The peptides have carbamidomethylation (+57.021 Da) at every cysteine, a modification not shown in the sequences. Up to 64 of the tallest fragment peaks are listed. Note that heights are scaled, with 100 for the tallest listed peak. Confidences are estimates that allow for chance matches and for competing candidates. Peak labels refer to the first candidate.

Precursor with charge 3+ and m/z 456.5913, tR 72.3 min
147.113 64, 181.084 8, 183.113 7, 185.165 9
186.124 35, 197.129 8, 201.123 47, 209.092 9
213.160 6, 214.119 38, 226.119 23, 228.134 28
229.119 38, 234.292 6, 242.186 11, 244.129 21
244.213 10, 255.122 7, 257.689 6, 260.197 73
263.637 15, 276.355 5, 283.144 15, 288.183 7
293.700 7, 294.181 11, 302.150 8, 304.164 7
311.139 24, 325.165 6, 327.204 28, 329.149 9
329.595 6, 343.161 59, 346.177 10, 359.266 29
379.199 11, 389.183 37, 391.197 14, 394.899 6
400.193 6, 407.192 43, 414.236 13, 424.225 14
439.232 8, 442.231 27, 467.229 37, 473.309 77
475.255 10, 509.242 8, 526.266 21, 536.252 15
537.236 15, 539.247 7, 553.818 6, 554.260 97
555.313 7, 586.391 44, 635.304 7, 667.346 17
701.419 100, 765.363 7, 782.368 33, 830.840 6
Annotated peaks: {"147.113": "y1", "260.197": "y2", "359.266": "y3", "473.309": "y4", "586.391": "y5", "293.700": "y5^2+", "701.419": "y6", "244.129": "b2", "407.192": "b3", "554.260": "b4", "667.346": "b5", "782.368": "b6", "242.186": "y2-18", "553.818": "y9-18^2+", "226.119": "b2-18", "389.183": "b3-18", "536.252": "b4-18", "537.236": "b4-17", "379.199": "a3", "526.266": "a4", "185.165": "VL-28 internal", "186.124": "NV-28 internal", "201.123": "LD-28 internal", "213.160": "VL internal", "214.119": "NV internal", "228.134": "IN internal", "229.119": "LD internal", "283.144": "YF-28 internal", "311.139": "YF internal", "327.204": "INV internal", "343.161": "DIN internal", "424.225": "YFL internal", "439.232": "KYF internal", "442.231": "DINV internal", "539.247": "YFLD internal"}
Suggested sequence: DKYFLDINVLK, 0.99
Modifications: none
Molecular formula: C65H102N14O18
Calculated monoisotopic mass: 1366.7497 Da
Share of listed intensity explained: 81%
Bonds covered: 9 of 10
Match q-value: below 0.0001
From protein: 90 kDa heat shock protein, putative (EHI_163480, C4M3S9)
Protein positions: 196-206
Protein's organism: Entamoeba histolytica
Stretches of unproven order: D1-K2

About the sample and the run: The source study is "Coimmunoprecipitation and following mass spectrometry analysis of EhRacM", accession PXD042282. Taxonomy: Entamoeba histolytica HM-1:IMSS. Conditions of this sample: strain: HM-1:IMSS; material: trophozoites; genotype: HA-EhRacM overexpression; treatment: DSP crosslinking; medium: BIS medium; extract: anti-HA co-immunoprecipitation eluate. Proteins were cut into peptides with trypsin. For these measurements the instrument was Orbitrap Fusion Lumos.